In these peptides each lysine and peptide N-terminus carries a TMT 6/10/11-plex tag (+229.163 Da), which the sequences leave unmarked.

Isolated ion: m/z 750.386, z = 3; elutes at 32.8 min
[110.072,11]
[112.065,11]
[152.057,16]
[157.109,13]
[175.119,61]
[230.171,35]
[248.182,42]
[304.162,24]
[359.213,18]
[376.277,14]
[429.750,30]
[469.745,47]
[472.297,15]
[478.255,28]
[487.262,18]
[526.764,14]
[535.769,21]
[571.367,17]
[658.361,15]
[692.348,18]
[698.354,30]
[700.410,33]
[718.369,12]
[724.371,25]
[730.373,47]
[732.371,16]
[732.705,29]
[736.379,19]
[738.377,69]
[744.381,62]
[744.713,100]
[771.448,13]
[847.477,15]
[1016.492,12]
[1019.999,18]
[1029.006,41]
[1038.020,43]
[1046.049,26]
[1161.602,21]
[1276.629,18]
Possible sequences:
#1 ELVEFAQDDDRLREER	99%
Mods: only the fixed ones; Bonds covered: 10 of 15; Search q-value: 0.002; Protein: Clathrin interactor 1 (CLINT1, Q14677); Location: 134-149; Taxon: Homo sapiens
Matched peaks:
[110.072,11] unknown
[112.065,11] unknown
[152.057,16] unknown
[157.109,13] y1-18
[175.119,61] y1
[230.171,35] intact tag
[248.182,42] unknown
[304.162,24] y2
[359.213,18] b1
[376.277,14] unknown
[429.750,30] y6^2
[469.745,47] unknown
[472.297,15] b2
[478.255,28] y7-18^2
[487.262,18] y7^2
[526.764,14] unknown
[535.769,21] y8-18^2
[571.367,17] b3
[658.361,15] unknown
[692.348,18] unknown
[698.354,30] unknown
[700.410,33] b4
[718.369,12] unknown
[724.371,25] unknown
[730.373,47] unknown
[732.371,16] unknown
[732.705,29] unknown
[736.379,19] unknown
[738.377,69] unknown
[744.381,62] prec-18^3
[744.713,100] prec-17^3
[771.448,13] unknown
[847.477,15] b5
[1016.492,12] unknown
[1019.999,18] unknown
[1029.006,41] b15-18^2
[1038.020,43] b15^2
[1046.049,26] unknown
[1161.602,21] b8
[1276.629,18] b9

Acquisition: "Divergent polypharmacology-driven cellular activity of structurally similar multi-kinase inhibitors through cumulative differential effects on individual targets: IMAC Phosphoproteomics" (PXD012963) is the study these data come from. Taxon: Homo sapiens. The sample: strain: NCI-H1155; material: cells; health: lung cancer cell line; dose: 1 µM; time: 3 h; extract: IMAC phosphopeptide enrichment; tmt channels: DMSO vehicle, foretinib, cabozantinib (duplicates each). Enzyme: trypsin. Acquisition instrument: Q Exactive.